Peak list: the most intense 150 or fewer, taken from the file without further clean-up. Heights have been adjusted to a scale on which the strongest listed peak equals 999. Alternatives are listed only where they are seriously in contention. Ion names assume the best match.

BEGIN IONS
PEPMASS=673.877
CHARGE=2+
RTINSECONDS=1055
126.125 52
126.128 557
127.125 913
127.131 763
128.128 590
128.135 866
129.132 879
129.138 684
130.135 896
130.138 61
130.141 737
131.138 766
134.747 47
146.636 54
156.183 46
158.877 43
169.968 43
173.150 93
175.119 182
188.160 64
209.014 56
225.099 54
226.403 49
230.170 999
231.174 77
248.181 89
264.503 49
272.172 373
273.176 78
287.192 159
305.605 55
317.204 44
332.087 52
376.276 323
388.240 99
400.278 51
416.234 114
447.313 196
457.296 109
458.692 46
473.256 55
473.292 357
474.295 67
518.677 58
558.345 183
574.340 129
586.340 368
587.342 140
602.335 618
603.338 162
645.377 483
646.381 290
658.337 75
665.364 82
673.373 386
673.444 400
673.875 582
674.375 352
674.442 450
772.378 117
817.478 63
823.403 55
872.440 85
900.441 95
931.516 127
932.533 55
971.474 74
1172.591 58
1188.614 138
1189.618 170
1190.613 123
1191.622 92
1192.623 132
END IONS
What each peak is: 376.28: y1 +K(+229.16) | 447.31: y2 +A | 817.48: y5 +QNQ | 931.52: y7 +GG | 287.19: b1 +(+229.16)-G | 416.23: b2 +E | 473.26: b3 +G | 658.34: b5 +GQ | 772.38: b6 +N | 900.44: b7 +Q | 971.47: b8 +A | 558.35: y3-NH3 | 388.24: a2 | 872.44: a7 | 665.36: precursor-NH3(2+) | 673.88: precursor(2+) | 230.17: intact tag | 126.13: tag reporter | 126.13: tag reporter | 127.13: tag reporter | 127.13: tag reporter | 128.13: tag reporter | 128.14: tag reporter | 129.13: tag reporter | 129.14: tag reporter | 130.14: tag reporter | 130.14: tag reporter | 130.14: tag reporter | 131.14: tag reporter | 231.17: intact tag 13C | 674.38: precursor(2+) 13C
Possible peptides:
* (+229.16)-GEGGQNQAK(+229.16) (99%)
PTMs: a TMT 6/10/11-plex tag on the N-terminus and a TMT 6/10/11-plex tag on K9 | Formula: C50[13C]8H97N15[15N]2O19 | Calculated monoisotopic mass: 1345.7356 Da | Backbone bonds with an ion: 8 of 8 | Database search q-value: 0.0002 | Organism: Mus musculus | Order not shown by the fragments: none

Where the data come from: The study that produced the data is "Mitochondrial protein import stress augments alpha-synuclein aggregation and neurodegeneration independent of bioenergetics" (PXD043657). In terms of species, the sample is from Mus musculus. The enzyme used for digestion was trypsin. Source instrument: Orbitrap Fusion Lumos.